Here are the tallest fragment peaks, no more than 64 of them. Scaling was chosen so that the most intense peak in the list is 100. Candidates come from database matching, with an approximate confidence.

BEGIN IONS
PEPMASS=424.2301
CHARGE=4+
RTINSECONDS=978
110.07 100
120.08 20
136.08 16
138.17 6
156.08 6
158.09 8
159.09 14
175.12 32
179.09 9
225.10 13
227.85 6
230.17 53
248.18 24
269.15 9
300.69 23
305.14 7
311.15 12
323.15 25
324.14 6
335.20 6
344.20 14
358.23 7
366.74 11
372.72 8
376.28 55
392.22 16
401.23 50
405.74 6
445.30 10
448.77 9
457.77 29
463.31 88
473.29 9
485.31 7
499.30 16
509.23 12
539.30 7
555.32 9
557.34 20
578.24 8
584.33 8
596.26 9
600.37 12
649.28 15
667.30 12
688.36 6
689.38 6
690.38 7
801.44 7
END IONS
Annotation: 110.07 [immonium H], 463.31 [y2], 376.28 [y1], 230.17 [cleaved tag], 401.23 [y6++], 457.77 [y7++], 323.15 [b3], 300.69 [y3++], 392.22 [y6-H2O++], 649.28 [b6-H2O], 344.20 [y4++], 159.09 [immonium W], 225.10 [internal SH], 509.23 [b4], 600.37 [y3], 667.30 [b6], 445.30 [y2-H2O], 596.26 [b5], 158.09 [a2], 372.72 [y5++], 578.24 [b5-H2O], 305.14 [b3-H2O], 801.44 [y6], 324.14 [internal HW], 335.20 [y4-H2O++]
Sequence: ANHWSAIIGGSHSK(tmt) (99%)
Modifications: a TMT 6/10/11-plex tag on K14
Monoisotopic mass: 1692.8899 Da
Error: +0.8 ppm
Protein's organism: Homo sapiens
Order not fixed by the main ion series: A1-H3

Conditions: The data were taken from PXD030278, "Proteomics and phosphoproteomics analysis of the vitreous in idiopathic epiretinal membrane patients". The sample under study is from Homo sapiens. Conditions of this sample: material: vitreous humor. Digestion: trypsin. Which instrument and fragmentation? Orbitrap Exploris 480 and HCD.